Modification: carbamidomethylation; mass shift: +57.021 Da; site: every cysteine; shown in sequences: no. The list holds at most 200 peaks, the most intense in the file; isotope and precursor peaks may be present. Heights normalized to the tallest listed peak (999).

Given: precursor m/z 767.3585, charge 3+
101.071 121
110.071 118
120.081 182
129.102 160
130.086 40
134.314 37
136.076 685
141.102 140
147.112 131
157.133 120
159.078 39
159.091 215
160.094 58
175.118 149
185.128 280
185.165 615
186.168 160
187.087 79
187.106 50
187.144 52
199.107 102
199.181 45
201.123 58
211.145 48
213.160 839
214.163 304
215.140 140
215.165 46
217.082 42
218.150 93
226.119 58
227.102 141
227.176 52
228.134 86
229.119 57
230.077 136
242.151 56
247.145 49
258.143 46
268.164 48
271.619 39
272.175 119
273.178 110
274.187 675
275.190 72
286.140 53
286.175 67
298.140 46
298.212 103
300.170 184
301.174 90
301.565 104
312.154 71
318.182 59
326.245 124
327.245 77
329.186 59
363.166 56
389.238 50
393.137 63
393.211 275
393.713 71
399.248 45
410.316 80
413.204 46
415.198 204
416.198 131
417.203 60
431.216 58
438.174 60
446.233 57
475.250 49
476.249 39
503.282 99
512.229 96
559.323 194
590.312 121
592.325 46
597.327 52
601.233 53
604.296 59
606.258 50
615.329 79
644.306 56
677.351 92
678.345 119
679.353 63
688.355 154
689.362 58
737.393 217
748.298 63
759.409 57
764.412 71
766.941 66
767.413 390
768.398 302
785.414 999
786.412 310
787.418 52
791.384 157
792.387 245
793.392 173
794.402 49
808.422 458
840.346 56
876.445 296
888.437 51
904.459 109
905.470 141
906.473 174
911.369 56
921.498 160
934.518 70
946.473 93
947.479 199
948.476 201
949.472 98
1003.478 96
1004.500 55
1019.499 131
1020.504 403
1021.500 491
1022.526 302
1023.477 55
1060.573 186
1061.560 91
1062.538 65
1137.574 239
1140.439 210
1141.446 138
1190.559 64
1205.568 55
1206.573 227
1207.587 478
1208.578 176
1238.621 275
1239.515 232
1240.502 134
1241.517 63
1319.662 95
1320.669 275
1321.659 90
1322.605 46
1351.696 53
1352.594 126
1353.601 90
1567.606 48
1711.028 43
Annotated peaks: 175.118 = y1, 274.187 = y2, 446.233 = y4, 559.323 = y5, 688.355 = y6, 785.414 = y7, 393.211 = y7++, 948.476 = y8, 1061.560 = y9, 230.077 = b2, 393.137 = b3, 1140.439 = b9, 1239.515 = b10, 1352.594 = b11, 286.140 = int IGD, 438.174 = int HGQD, 101.071 = imm Q, 110.071 = imm H, 120.081 = imm F, 136.076 = imm Y, 275.190 = y2 13C, 393.713 = y7++ 13C, 689.362 = y6 13C, 786.412 = y7 13C, 787.418 = y7 13C2, 949.472 = y8 13C, 1141.446 = b9 13C, 1353.601 = b11 13C
Best candidate: DNYFYHGQDVLYPEIGDVR, almost certain, 99%
Elemental formula: C105H146N26O33
Mass error: -0.4 ppm
Matched intensity: 27%
Protein match: Transmembrane protein 43 (DPMN_121041, A0A9D4JT86)
Position in protein: 214-232

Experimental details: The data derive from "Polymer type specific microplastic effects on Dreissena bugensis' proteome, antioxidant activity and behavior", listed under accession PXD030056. The specimen is from Dreissena rostriformis bugensis. Sample conditions: material: digestive gland. Digestion: trypsin. Mass spectrometer: Q Exactive HF-X.